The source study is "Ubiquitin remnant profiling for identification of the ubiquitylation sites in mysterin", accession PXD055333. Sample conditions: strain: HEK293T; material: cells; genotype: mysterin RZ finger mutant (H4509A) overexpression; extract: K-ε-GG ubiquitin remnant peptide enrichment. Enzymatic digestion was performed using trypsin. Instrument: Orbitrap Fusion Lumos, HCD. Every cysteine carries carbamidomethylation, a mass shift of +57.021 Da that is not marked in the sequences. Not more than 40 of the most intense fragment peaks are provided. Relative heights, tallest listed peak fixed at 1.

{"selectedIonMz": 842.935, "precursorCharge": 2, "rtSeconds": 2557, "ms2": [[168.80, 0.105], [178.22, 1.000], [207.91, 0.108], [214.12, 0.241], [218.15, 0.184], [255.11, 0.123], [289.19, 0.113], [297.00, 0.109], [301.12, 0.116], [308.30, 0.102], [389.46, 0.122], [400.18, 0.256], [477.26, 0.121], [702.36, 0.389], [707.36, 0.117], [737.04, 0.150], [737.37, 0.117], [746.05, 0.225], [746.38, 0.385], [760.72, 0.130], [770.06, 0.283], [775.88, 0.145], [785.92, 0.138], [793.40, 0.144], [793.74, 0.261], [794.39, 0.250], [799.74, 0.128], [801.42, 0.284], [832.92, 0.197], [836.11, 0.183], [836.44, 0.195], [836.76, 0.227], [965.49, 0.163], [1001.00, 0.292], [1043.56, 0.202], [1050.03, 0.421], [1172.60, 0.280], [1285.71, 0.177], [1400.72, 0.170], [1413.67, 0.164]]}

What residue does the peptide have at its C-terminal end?
That is lysine (K).

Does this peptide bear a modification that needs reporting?
Yes - a diglycine remnant of ubiquitin on K7.

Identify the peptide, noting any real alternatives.
VNADIEK(gg)VNQNQAK (99%)

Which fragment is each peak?
702.36 is y_6+, 801.42 is y_7+, 1172.60 is y_9+, 400.18 is b_4+, 214.12 is b_2+, 1043.56 is y_8+, 218.15 is y_2+, 1400.72 is y_11+, 793.40 is y_13++, 301.12 is internal NAD

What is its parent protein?
Sterol-4-alpha-carboxylate 3-dehydrogenase, decarboxylating (NSDHL, Q15738), residues 25 to 38.

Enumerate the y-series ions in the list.
y2, y6, y7, y8, y9, y11 and y13.

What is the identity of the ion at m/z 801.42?
The peak at m/z 801.42 is assigned to y_7+, which represents the last 7 residues (VNQNQAK), charge 1+.

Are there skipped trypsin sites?
Zero missed sites.